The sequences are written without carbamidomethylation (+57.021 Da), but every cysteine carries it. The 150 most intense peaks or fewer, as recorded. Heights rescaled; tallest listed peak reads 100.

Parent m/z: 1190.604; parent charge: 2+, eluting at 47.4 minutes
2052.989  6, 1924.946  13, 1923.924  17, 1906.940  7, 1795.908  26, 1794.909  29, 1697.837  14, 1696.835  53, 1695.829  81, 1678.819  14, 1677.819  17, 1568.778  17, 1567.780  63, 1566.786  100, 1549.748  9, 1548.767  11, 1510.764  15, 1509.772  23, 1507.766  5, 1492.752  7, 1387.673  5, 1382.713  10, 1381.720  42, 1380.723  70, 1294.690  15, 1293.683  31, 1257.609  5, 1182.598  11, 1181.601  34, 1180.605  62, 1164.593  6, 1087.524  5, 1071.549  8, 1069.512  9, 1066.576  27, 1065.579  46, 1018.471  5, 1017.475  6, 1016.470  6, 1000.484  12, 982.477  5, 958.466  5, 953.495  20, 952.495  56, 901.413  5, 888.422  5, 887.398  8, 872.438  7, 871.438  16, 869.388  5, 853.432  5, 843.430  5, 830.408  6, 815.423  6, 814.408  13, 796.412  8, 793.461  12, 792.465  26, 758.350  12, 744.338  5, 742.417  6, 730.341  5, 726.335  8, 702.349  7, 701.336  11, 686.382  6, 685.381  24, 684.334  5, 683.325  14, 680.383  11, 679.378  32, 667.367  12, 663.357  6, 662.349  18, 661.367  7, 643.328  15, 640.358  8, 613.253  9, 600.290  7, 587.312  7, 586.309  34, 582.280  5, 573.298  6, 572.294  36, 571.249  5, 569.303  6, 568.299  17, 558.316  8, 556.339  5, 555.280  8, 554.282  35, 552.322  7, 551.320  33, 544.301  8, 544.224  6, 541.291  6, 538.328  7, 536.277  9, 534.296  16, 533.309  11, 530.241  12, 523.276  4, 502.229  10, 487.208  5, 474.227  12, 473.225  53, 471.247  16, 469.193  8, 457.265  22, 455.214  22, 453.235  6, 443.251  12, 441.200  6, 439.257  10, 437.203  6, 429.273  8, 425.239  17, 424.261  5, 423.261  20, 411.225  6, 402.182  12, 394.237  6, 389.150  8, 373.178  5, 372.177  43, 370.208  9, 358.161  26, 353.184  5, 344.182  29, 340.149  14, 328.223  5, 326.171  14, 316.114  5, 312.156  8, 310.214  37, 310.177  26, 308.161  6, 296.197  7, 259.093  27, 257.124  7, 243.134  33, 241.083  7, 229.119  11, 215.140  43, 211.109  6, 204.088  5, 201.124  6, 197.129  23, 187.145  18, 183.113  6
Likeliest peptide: ITLEEVEGESLDLCLQQLYK [high, 99%]
Modified residues: only the fixed ones | Formula: C104H170N24O37S | Calculated mass: 2379.1879 Da | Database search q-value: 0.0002 | Protein's organism: Sus scrofa | Precursor neutral mass: 2379.193 Da | Residues the ladder does not order: I1-T2, Y19-K20
Fragment ions: internal SL-H2O = 183.113, a2 = 187.145, b2-H2O = 197.129, internal SL = 201.124, internal EV-H2O = 211.109, b2 = 215.140, internal EV = 229.119, internal EE-H2O = 241.083, internal LE = 243.134, internal QQ = 257.124, internal EE = 259.093, y2 = 310.177, b3-H2O = 310.214, internal EGE = 316.114, internal TLE-H2O = 326.171, b3 = 328.223, internal EEV-H2O = 340.149, internal TLE = 344.182, internal EEV = 358.161, internal LQQ = 370.208, internal LEE = 372.177, internal LEE iso1 = 373.178, internal DLC = 389.150, internal CLQ = 402.182, y3 = 423.261, y3 iso1 = 424.261, a4 = 429.273, b4-H2O = 439.257, b4 = 457.265, internal LEEV = 471.247, internal TLEE = 473.225, internal TLEE iso1 = 474.227, internal EEVE = 487.208, internal CLQQ = 530.241, y4-H2O = 533.309, y4-NH3 = 534.296, y4 = 551.320, y4 iso1 = 552.322, a5 = 558.316, b5-H2O = 568.299, b5-H2O iso1 = 569.303, b5 = 586.309, b5 iso1 = 587.312, y5-NH3 = 662.349, y5-NH3 iso1 = 663.357, b6-H2O = 667.367, y5 = 679.378, y5 iso1 = 680.383, b6 = 685.381, b6 iso1 = 686.382, y6 = 792.465, y6 iso1 = 793.461, b7-H2O = 796.412, b8-H2O = 853.432, b8 = 871.438, b8 iso1 = 872.438, y7 = 952.495, y7 iso1 = 953.495, b9-H2O = 982.477, b9 = 1000.484, y8 = 1065.579, y8 iso1 = 1066.576, b10-H2O = 1069.512, b10 = 1087.524, y9 = 1180.605, y9 iso1 = 1181.601, y9 iso2 = 1182.598, y10 = 1293.683, y10 iso1 = 1294.690, y11 = 1380.723, y11 iso1 = 1381.720, y11 iso2 = 1382.713, y12 = 1509.772, y12 iso1 = 1510.764, y13-H2O = 1548.767, y13-NH3 = 1549.748, y13 = 1566.786, y13 iso1 = 1567.780, y13 iso2 = 1568.778, y14-H2O = 1677.819, y14-H2O iso1 = 1678.819, y14 = 1695.829, y14 iso1 = 1696.835, y14 iso2 = 1697.837, y15 = 1794.909, y15 iso1 = 1795.908, y17 = 2052.989

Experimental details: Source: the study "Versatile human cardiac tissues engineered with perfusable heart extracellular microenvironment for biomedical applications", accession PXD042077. Sample: Sus scrofa domesticus. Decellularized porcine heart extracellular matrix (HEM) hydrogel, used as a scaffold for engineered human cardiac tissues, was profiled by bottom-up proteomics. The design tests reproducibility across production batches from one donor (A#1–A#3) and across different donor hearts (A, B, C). Sample details: material: decellularized heart extracellular matrix hydrogel. The peptides result from digestion with trypsin. How were the spectra acquired? On Q Exactive HF, using HCD.